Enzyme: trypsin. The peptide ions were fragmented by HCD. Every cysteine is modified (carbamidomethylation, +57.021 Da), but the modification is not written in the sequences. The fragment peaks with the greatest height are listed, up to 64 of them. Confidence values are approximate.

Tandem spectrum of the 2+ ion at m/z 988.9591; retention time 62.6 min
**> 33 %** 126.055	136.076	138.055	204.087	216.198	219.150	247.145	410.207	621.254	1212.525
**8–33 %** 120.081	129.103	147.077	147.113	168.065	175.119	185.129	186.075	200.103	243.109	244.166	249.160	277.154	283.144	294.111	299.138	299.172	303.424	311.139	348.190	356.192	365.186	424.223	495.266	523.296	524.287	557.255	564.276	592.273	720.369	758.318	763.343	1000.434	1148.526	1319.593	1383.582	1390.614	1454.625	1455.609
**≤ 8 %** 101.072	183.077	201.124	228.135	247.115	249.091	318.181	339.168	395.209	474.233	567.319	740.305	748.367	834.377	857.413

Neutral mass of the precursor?
By the relation M = (m/z − 1.00728) × 2, M is 1975.904 Da.

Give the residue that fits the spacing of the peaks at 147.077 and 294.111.
With a residue mass of 147.035, methionine (M) with oxidation matches the gap of 147.034.

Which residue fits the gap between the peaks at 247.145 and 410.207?
The gap amounts to 163.062; the matching residue is tyrosine (Y) at residue mass 163.063.

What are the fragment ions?
  147.077 y1
  294.111 y2
  621.254 y5
  758.318 y6
  1000.434 y8
  1212.525 y10
  1383.582 y12
  1454.625 y13
  247.145 b2
  410.207 b3
  523.296 b4
  557.255 y5-CH4SO
  740.305 y6-H2O
  1148.526 y10-CH4SO
  1319.593 y12-CH4SO
  748.367 b7-NH3
  219.150 a2
  185.129 int LA
  243.109 int AGN
  249.091 int TM(ox)
  249.160 int YL-CO
  277.154 int YL
  283.144 int FY-CO
  311.139 int FY
  348.190 int YLA
  356.192 int LAGN
  424.223 int FYL
  592.273 int PDIEH
  101.072 immonium Q
  120.081 immonium F
  136.076 immonium Y

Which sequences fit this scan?
VFYLAGNPDIEHPETM(ox)Q (almost certain)

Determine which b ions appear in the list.
b2, b3 and b4.

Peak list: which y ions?
y1, y2, y5, y6, y8, y10, y12 and y13.